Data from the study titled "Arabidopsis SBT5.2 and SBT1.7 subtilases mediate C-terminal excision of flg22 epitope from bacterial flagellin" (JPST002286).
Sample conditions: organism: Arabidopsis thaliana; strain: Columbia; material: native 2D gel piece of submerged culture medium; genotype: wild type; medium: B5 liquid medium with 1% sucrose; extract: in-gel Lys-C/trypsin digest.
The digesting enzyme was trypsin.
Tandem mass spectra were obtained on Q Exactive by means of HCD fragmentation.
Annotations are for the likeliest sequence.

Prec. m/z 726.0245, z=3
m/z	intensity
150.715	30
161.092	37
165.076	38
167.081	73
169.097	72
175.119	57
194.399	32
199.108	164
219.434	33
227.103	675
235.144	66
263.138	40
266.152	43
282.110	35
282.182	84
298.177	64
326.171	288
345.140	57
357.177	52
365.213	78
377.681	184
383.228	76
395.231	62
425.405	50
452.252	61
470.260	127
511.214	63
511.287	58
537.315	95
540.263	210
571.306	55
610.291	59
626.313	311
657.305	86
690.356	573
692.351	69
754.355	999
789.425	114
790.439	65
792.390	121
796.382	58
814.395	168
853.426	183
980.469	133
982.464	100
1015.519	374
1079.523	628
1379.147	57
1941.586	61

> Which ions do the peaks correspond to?
175.12 y1+ +R, 657.31 y5+, 754.36 y6+ +P, 377.68 y6++, 853.43 y7+ +V, 982.46 y8+ +E, 1079.52 y9+ +P, 540.26 y9++, 357.18 b4+, 470.26 b5+ +L, 571.31 b6+ +T, 814.40 b8+ +QD, 690.36 y6-CH4SO+, 789.43 y7-CH4SO+, 1015.52 y9-CH4SO+, 452.25 b5-H2O+, 796.38 b8-H2O+, 980.47 b10-H2O+, 161.09 a2+, 169.10 int PA, 199.11 int PE-CO, 227.10 int PE, 282.18 int PAL, 326.17 int VPE, 345.14 int TQD, 383.23 int PALT, 511.29 int PALTQ, 626.31 int PALTQD

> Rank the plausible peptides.
TSPALTQDPSVPEVPYM(ox)TAR (0.99)

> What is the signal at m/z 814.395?
m/z 814.395 is due to b8+, that is, the first 8 residues (TSPALTQD), charge 1+.

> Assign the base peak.
The annotation at m/z 754.355 is y6+, which stands for the last 6 residues (PYMTAR), charge 1+.

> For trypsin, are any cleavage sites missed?
None present.